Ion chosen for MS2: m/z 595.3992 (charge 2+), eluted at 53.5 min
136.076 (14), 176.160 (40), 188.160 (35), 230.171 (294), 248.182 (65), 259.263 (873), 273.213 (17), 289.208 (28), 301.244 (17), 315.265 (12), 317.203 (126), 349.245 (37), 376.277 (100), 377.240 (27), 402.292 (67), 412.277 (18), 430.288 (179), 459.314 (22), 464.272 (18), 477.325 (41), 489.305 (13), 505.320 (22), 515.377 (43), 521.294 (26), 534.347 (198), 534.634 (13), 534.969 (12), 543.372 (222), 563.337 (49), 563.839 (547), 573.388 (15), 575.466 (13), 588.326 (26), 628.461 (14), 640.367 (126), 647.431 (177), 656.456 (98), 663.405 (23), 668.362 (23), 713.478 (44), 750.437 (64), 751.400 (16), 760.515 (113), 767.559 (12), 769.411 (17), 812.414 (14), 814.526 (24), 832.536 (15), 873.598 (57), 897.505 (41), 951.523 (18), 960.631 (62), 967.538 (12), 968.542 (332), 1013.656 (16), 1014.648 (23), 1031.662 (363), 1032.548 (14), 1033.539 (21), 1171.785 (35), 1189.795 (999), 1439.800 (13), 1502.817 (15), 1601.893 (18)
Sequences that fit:
* (tmt)-SIIIGTK(tmt) (prob. 99%)
Chemical formula: C49[13C]8H102N10[15N]2O14 | Error: -0.8 ppm | Explained intensity: 47% | Backbone bonds with an ion: 6 of 6 | Taxon: Bacillus subtilis
Labelled peaks:
136.076 14 none
176.160 40 none
188.160 35 none
230.171 294 intact tag
248.182 65 none
259.263 873 none
273.213 17 none
289.208 28 a1
301.244 17 none
315.265 12 none
317.203 126 b1
349.245 37 none
376.277 100 y1
377.240 27 none
402.292 67 a2
412.277 18 b2-H2O
430.288 179 b2
459.314 22 y2-H2O
464.272 18 none
477.325 41 y2
489.305 13 none
505.320 22 none
515.377 43 a3
521.294 26 none
534.347 198 y3
534.634 13 none
534.969 12 none
543.372 222 b3
563.337 49 none
563.839 547 none
573.388 15 none
575.466 13 none
588.326 26 none
628.461 14 a4
640.367 126 none
647.431 177 y4
656.456 98 b4
663.405 23 none
668.362 23 none
713.478 44 b5
750.437 64 none
751.400 16 none
760.515 113 y5
767.559 12 none
769.411 17 none
812.414 14 none
814.526 24 b6
832.536 15 none
873.598 57 y6
897.505 41 none
951.523 18 none
960.631 62 none
967.538 12 none
968.542 332 none
1013.656 16 none
1014.648 23 none
1031.662 363 none
1032.548 14 none
1033.539 21 none
1171.785 35 none
1189.795 999 parent
1439.800 13 none
1502.817 15 none
1601.893 18 none

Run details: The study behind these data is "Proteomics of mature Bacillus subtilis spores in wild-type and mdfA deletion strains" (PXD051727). Sample source (organism): Bacillus subtilis PY79. Sample details: strain: PY79; material: mature spores; extract: high pH reversed-phase peptide fraction; fraction: 7. The peptides come from proteins digested with trypsin. Tandem mass spectra were obtained on Orbitrap Fusion.